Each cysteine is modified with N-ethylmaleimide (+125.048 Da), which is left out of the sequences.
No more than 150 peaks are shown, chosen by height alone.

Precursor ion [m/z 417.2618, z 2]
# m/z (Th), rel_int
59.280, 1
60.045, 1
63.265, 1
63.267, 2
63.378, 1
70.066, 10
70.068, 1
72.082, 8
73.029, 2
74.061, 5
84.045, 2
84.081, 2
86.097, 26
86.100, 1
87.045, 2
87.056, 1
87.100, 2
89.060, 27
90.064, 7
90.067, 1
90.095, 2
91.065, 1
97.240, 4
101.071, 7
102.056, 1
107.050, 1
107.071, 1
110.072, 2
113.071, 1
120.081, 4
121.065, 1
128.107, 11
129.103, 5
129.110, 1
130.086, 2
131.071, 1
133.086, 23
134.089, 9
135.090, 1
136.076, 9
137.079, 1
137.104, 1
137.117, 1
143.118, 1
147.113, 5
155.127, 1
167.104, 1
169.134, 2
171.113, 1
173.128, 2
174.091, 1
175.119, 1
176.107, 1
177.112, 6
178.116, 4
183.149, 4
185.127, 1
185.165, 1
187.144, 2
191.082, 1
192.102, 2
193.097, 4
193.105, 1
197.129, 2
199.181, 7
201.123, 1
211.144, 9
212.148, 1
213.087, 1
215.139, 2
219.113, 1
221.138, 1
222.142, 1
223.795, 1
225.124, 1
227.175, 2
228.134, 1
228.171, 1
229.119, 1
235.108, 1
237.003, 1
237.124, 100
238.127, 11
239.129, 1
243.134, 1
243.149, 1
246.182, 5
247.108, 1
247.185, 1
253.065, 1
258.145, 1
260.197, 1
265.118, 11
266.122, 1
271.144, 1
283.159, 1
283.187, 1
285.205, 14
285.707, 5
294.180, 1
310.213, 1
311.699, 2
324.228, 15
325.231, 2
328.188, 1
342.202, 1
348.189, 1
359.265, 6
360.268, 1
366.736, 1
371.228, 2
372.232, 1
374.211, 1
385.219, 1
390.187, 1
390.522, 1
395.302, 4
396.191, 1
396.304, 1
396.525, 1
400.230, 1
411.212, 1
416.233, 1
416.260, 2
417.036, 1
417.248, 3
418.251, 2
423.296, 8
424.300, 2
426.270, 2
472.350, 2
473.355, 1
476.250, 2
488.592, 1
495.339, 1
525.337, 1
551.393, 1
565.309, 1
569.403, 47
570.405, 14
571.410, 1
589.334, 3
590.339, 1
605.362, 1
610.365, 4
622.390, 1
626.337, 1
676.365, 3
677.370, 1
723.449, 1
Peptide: TYPLLVK (0.99)
PTMs: none
Chemical formula: C41H68N8O10
Theoretical neutral mass: 832.5058 Da
Precursor mass error: +3.8 ppm
Backbone bonds with an ion: 6 of 6
Protein: Tubulin-specific chaperone E (Tbce, A1Z6J5)
Location: 419-425
Protein's organism: Drosophila melanogaster
Stretches of unproven order: none
Matched peaks: 70.066: imm. P; 72.082: imm. V; 74.061: a1+; 84.081: imm. K-NH3; 86.097: imm. L/I; 129.103: y1-H2O+; 130.086: y1-NH3+; 136.076: imm. Y; 137.079: imm. Y isotope; 147.113: y1+; 183.149: int. PL-CO; 199.181: int. LL-CO; 211.144: int. PL; 212.148: int. PL isotope; 227.175: int. LL; 228.171: y2-H2O+; 237.124: a2+; 238.127: a2+ isotope; 239.129: a2+ 2nd isotope; 246.182: y2+; 247.108: b2-H2O+; 247.185: y2+ isotope; 265.118: b2+; 266.122: b2+ isotope; 285.205: y5++; 285.707: y5++ isotope; 324.228: int. PLL; 325.231: int. PLL isotope; 359.265: y3+; 360.268: y3+ isotope; 366.736: y6++; 423.296: int. PLLV; 424.300: int. PLLV isotope; 472.350: y4+; 473.355: y4+ isotope; 569.403: y5+; 570.405: y5+ isotope; 571.410: y5+ 2nd isotope

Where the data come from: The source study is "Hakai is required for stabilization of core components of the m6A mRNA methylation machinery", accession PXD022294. The sample originates from Drosophila melanogaster. Sample conditions: strain: S2R+; material: cells; silac mix: Hakai knockdown (heavy) vs lacZ control knockdown (light), forward. Proteins were subjected to digestion with trypsin. Fragmentation: HCD; instrument: Q Exactive Plus.